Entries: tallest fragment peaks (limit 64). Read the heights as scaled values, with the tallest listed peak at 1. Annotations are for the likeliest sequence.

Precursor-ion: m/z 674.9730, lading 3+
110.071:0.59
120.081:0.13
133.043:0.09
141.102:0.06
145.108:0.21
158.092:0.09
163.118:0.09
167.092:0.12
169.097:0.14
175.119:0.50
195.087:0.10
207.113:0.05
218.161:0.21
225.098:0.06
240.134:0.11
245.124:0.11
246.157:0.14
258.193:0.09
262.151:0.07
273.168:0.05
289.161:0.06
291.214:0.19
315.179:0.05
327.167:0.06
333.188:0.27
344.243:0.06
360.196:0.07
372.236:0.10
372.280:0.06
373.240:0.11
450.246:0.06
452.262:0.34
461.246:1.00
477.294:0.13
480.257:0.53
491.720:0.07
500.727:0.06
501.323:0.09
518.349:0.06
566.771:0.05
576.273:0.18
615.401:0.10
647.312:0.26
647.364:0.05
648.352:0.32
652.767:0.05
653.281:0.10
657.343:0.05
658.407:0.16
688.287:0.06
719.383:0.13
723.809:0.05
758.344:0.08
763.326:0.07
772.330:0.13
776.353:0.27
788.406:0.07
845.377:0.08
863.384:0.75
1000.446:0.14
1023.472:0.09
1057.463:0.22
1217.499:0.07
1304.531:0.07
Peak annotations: y1 +R 175.119; y2 +S 262.151; y5 +GAA 461.246; y6 +D 576.273; y7 +A 647.312; y8 +E 776.353; y9 +S 863.384; y10 +H 1000.446; y10(2+) 500.727; y11 +G 1057.463; y12 +C[+57.0215] 1217.499; y13 +S 1304.531; y13(2+) 652.767; y14(2+) +A 688.287; y15(2+) +A 723.809; y16(2+) +P 772.330; b1 +[+144.1021]-T 246.157; b2 +S 333.188; b3 +F 480.257; b5 +PA 648.352; b6 +A 719.383; b9 +SC[+57.0215]G 1023.472; y1-NH3 158.092; y2-NH3 245.124; y8-H2O 758.344; y9-H2O 845.377; y10-H2O(2+) 491.720; y16-H2O(2+) 763.326; b2-H2O 315.179; b7-H2O 788.406; a1 218.161; a3 452.262; PA-CO internal 141.102; GH-CO internal 167.092; PA internal 169.097; GH internal 195.087; HS internal 225.098; PAA internal 240.134; PAAS internal 327.167; imm. H 110.071; imm. F 120.081; imm. C(cam) 133.043; whole tag 145.108
Peptide matches:
1. [+144.1021]-TSFPAASC[+57.0215]GHSEADGAASR	firm, 99%
Precursor mass error: -0.6 ppm | Bond coverage: 16 of 18 | Precursor neutral mass: 2021.897 Da | Order not shown by the fragments: G15-A17

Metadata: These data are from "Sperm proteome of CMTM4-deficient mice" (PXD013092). Organism(s): Mus musculus. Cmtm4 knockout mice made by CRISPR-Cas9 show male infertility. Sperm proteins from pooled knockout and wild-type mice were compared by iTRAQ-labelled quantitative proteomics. Experimental condition: material: sperm; itraq mix: Cmtm4 knockout and wild type. The protease here was trypsin. Acquisition was done on Q Exactive.